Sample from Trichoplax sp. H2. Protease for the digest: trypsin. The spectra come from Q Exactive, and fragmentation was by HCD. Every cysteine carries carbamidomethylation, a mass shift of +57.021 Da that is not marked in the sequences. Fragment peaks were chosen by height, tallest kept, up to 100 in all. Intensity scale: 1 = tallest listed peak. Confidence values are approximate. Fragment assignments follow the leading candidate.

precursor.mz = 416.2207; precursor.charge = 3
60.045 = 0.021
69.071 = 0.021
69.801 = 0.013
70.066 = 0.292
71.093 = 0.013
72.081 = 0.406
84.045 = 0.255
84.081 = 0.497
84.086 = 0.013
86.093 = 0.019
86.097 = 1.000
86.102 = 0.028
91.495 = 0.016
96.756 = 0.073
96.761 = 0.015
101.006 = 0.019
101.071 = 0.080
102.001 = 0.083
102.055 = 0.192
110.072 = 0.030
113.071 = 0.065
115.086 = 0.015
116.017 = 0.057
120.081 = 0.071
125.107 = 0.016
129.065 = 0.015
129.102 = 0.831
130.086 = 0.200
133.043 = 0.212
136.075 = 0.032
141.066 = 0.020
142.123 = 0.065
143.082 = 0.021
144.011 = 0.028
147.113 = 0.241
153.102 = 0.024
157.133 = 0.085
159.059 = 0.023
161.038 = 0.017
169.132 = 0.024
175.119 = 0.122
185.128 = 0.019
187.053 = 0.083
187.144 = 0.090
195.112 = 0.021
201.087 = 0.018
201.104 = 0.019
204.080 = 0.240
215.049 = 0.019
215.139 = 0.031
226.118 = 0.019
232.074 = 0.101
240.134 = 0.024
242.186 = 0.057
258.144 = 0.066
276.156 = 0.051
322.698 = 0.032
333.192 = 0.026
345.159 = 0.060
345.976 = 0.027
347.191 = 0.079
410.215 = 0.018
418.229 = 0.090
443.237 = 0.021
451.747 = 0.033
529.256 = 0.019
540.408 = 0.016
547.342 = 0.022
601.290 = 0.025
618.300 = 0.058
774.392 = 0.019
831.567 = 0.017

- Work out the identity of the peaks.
  147.11 y1 +K
276.16 y2 +E
347.19 y3 +A
418.23 y4 +A
774.39 y7 +VEQ
451.75 y8^2+ +K
232.07 b2 +CA
345.16 b3 +I
129.10 y1-18
130.09 y1-17
258.14 y2-18
201.10 y4-17^2+
529.26 y5-17
443.24 y8-17^2+
133.04 a1
204.08 a2
410.22 precursor-18^3+
115.09 int(AA-28)
143.08 int(AA)
157.13 int(AI-28)
185.13 int(AI)
201.09 int(AE)
242.19 int(IK)
72.08 immonium V
84.05 immonium E-18
84.08 immonium K-17
86.10 immonium L/I
101.07 immonium Q
102.06 immonium E

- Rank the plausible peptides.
  CAIKVEQAAEK
Certainty: 0.99
Competing matches: none found

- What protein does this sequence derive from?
  AP complex subunit beta (TRIADDRAFT_57237, B3RYW3, Trichoplax adhaerens), residues 377 to 387.

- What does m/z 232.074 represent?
  m/z 232.074: b2, the first 2 residues (CA), charge 1+.